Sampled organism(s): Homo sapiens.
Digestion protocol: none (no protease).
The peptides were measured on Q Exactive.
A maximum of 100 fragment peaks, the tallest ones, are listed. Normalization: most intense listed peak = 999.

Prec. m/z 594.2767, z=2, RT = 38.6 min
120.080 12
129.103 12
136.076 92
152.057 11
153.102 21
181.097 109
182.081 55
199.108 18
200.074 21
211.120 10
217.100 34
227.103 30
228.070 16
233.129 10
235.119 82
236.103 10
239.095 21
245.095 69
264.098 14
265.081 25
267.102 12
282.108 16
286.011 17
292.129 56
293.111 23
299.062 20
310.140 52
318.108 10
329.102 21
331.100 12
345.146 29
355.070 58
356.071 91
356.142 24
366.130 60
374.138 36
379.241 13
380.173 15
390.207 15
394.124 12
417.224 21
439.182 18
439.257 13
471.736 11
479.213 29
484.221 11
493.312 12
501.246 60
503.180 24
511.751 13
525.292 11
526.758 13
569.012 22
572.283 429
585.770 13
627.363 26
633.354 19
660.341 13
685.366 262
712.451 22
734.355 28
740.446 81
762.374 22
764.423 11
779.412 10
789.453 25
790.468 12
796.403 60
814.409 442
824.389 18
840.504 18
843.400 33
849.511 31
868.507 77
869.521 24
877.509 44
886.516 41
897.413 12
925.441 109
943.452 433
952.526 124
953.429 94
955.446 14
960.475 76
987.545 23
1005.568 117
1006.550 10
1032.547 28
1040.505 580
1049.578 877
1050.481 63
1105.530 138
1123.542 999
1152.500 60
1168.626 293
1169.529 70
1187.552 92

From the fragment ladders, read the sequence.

Precursor m/z 594.2767 at 2+ works out to 1186.539 Da neutral mass.

Take water plus a proton (19.018) as the start and read the y series from the C-terminus:
y1 182.081: +163.063 = Y
y2 345.146: +163.065 = Y
y3 501.246: +156.100 = R
y4 572.283: +71.037 = A
y5 685.366: +113.083 = L/I
y6 814.409: +129.043 = E
y7 943.452: +129.043 = E
y8 1040.505: +97.053 = P
What remains between the final y ion and the whole peptide (MH+)? 147.04 = M(+15.99)

We read the b series from the N-terminus, starting from a proton (1.007):
b2 245.095: +244.088 = a gap that could be D + E, or M(+15.99) + P
b3 374.138: +129.043 = E
b4 503.180: +129.042 = E
b 843.400: +340.220 = a gap, not read here
From the last b ion to the whole peptide (MH+ - H2O): 326.14 = a gap consistent with Y + Y

Result: M(+15.99)PEEIARYY, 1186.533 Da (calculated). The ladders do not distinguish L from I.

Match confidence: 0.99
Identified fragments:
| m/z | ion |
|---|---|
| 182.081 | y1 |
| 345.146 | y2 |
| 501.246 | y3 |
| 572.283 | y4 |
| 685.366 | y5 |
| 814.409 | y6 |
| 943.452 | y7 |
| 1040.505 | y8 |
| 245.095 | b2 |
| 374.138 | b3 |
| 503.180 | b4 |
| 843.400 | b7 |
| 484.221 | y3-NH3 |
| 796.403 | y6-H2O |
| 925.441 | y7-H2O |
| 511.751 | y8-H2O²⁺ |
| 181.097 | b2-CH4SO |
| 439.182 | b4-CH4SO |
| 217.100 | a2 |
| 356.142 | int PEE |
| 136.076 | immonium Y |
Apparently also in the isolation window: HPYRPLLQY/2 at m/z 593.82, with b2 235.119, y2 310.140, b6 764.423, b7 877.509, y7 952.526, b8 1005.568, y8 1049.578